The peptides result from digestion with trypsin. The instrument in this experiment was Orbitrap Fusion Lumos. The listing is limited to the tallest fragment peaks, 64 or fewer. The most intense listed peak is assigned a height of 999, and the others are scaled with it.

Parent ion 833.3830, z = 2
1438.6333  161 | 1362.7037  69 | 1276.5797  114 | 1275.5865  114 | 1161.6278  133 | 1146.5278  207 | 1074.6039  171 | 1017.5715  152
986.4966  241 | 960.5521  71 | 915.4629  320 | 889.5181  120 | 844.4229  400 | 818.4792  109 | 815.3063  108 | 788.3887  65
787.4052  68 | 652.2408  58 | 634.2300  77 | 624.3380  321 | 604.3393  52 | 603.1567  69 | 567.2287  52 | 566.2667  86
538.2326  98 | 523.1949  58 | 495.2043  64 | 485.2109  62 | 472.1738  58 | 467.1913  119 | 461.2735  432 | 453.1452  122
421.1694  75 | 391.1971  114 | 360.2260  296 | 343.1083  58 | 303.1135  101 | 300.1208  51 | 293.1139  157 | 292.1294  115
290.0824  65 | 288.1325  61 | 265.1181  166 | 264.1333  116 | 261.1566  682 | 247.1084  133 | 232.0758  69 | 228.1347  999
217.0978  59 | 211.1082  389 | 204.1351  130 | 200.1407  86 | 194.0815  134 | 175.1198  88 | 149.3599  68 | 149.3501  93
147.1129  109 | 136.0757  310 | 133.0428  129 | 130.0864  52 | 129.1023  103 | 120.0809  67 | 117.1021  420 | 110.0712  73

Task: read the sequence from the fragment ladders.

The precursor has m/z 833.3830 and charge 2+, which gives a neutral mass of 1664.751 Da.

We read the y series from the C-terminus, starting from water plus a proton (19.018):
y1 147.1129: +128.0951 = K
y2 204.1351: +57.0222 = G
y3 261.1566: +57.0215 = G
y4 360.2260: +99.0694 = V
y5 461.2735: +101.0475 = T
y6 624.3380: +163.0645 = Y
y7 787.4052: +163.0672 = Y
y8 844.4229: +57.0177 = G
y9 915.4629: +71.0400 = A
y10 986.4966: +71.0337 = A
y11 1146.5278: +160.0312 = C(+57.02)
y13 1438.6333: +292.1055 = a gap, perhaps E + Y
Delta (MH+ - last y): 227.13 = a gap, perhaps A + R, or L/I + N, or Q + V

In the b series, reading runs from the N-terminus and begins at a proton (1.007):
b2 228.1347: +227.1274 = a gap, perhaps A + R, or L/I + N, or Q + V
b3 391.1971: +163.0624 = Y

Across the two ladders, b 391.1971 to the complement of y 1146.5278: 129.04 = E

So far the sequence reads {227.1274}YEC(cam)AAGYYTVGGK, with masses in place of the unread parts.

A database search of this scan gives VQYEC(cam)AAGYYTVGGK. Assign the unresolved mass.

227.1274: VQ, 227.127 by calculation
Peptide mass: 1664.750 Da (calculated).

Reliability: secure, 99%
Peak annotations: b2 = 228.1347; y3 = 261.1566; y5 = 461.2735; y8 = 844.4229; b2-NH3 = 211.1082; y6 = 624.3380; y9 = 915.4629; immonium Y = 136.0757; y4 = 360.2260; y10 = 986.4966; y11 = 1146.5278; int YT = 265.1181; y13 = 1438.6333; int YE = 293.1139; int YT-H2O = 247.1084; y2 = 204.1351; immonium C(cam) = 133.0428; int YEC(cam) = 453.1452; int QY-CO = 264.1333; int QY = 292.1294; b3 = 391.1971; y1 = 147.1129; y1-H2O = 129.1023; int C(cam)AA = 303.1135; a2 = 200.1407; int C(cam)A = 232.0758; y7 = 787.4052; int EC(cam) = 290.0824; y1-NH3 = 130.0864